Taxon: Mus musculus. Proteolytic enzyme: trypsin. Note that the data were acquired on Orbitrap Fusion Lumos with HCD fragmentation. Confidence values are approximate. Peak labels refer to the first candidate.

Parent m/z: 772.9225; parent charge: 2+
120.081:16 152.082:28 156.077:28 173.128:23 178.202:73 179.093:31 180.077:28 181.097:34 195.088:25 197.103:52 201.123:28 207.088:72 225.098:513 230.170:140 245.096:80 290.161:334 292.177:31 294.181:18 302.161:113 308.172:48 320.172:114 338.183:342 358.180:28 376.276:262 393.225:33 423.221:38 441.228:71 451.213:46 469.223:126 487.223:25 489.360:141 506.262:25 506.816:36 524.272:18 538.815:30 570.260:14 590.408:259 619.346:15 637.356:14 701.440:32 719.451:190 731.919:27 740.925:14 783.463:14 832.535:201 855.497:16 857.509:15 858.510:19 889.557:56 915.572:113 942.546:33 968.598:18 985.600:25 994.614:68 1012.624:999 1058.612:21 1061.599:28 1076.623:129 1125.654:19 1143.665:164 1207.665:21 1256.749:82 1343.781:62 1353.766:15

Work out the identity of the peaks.
SL-CO internal at 173.128, a(2) at 197.103, SL internal at 201.123, b(2)-H2O at 207.088, b(2) at 225.098, intact tag at 230.170, PM(+15.99) internal at 245.096, b(3)-H2O at 320.172, b(3) at 338.183, PM(+15.99)L internal at 358.180, y(1) at 376.276, a(4) at 441.228, b(4)-H2O at 451.213, b(4) at 469.223, PM(+15.99)LE internal at 487.223, y(2) at 489.360, y(7)-CH4SO^2+ at 506.816, y(7)^2+ at 538.815, y(3) at 590.408, y(4)-H2O at 701.440, y(4) at 719.451, parent-CH4SO^2+ at 740.925, y(5) at 832.535, y(6)-CH4SO at 915.572, y(7)-CH4SO at 1012.624, y(7)-H2O at 1058.612, y(7) at 1076.623, y(8)-CH4SO at 1143.665, y(8) at 1207.665, y(9)-CH4SO at 1256.749, y(10)-CH4SO at 1343.781

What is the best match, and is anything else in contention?
HSLMPM(+15.99)LETLK(+229.16) (confidence 95%); or HSLMP(+15.99)MLETLK(+229.16) (confidence 5%)